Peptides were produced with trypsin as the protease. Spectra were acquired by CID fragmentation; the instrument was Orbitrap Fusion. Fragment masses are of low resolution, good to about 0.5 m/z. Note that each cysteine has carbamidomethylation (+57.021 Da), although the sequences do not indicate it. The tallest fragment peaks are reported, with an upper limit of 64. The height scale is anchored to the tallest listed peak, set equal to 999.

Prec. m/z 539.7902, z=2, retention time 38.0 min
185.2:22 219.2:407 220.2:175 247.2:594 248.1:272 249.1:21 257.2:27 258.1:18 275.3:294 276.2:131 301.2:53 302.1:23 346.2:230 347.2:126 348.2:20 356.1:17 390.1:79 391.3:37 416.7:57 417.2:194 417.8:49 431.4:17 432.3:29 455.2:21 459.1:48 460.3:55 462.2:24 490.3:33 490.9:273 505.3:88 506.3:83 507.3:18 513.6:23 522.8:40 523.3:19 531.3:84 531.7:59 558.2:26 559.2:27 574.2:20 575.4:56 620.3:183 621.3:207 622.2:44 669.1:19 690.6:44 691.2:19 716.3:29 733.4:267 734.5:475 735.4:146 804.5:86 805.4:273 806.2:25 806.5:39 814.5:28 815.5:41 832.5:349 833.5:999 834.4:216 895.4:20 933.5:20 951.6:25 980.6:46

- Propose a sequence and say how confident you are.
  VFVIDDDKK (near certain, 99%)

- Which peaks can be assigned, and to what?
  - b2, 247.2
- a2, 219.2
- y7, 832.5
- y2, 275.3
- y6, 733.4
- b3, 346.2
- y7^2, 417.2
- y5, 620.3
- y4, 505.3
- b7, 804.5
- y3, 390.1
- b4, 459.1
- y7-NH3, 815.5
- y8^2, 490.3
- y6-NH3, 716.3
- y7-H2O, 814.5
- y2-H2O, 257.2